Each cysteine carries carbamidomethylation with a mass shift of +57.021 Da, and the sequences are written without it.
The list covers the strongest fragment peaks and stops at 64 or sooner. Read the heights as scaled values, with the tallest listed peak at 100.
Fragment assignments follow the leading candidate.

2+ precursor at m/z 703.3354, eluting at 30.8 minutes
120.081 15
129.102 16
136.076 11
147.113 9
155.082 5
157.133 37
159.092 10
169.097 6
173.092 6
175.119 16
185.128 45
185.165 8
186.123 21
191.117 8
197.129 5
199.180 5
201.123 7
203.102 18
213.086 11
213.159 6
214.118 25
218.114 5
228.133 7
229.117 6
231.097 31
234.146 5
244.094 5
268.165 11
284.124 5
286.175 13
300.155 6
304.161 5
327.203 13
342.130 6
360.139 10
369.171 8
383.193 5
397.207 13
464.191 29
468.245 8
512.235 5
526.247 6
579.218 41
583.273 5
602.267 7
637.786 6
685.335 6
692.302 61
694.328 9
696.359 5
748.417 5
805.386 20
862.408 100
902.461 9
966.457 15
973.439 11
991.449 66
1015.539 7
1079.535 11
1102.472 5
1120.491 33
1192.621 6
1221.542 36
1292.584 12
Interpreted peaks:
- y1 +R, 175.119
- y2 +E, 304.161
- y3 +C, 464.191
- y4 +D, 579.218
- y5 +L, 692.302
- y6 +L, 805.386
- y7 +G, 862.408
- y8 +E, 991.449
- y9 +E, 1120.491
- y10 +T, 1221.542
- y11 +A, 1292.584
- b2 +LA, 185.128
- b3 +T, 286.175
- y8-H2O, 973.439
- y9-H2O, 1102.472
- y10-H2O(2+), 602.267
- y11-H2O(2+), 637.786
- b3-H2O, 268.165
- b4-H2O, 397.207
- b5-H2O, 526.247
- b6-H2O, 583.273
- b7-H2O, 696.359
- a2, 157.133
- parent-H2O(2+), 694.328
- internal AT-H2O, 155.082
- internal AT, 173.092
- internal LD-CO, 201.123
- internal TE-CO, 203.102
- internal TE-H2O, 213.086
- internal LD, 229.117
- internal TE, 231.097
- internal EGL, 300.155
- internal TEE-H2O, 342.130
- internal TEE, 360.139
Candidate: LATEEGLLDCER
ID confidence: firm, 99%
Modifications: only the fixed ones
Molecular formula: C57H96N16O23S
Explained intensity: 72%
Cleavages seen: 11 of 11
Order not shown by the fragments: none
Probable co-eluting peptide: NVILGM[Oxidation]ETANLSK (2+, m/z 703.37): y1 147.113, b2 214.118, y2 234.146, b3 327.203, y9 966.457, y10 1079.535, y11 1192.621

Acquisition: The proteins underwent trypsin digestion. Peptides were fragmented with HCD.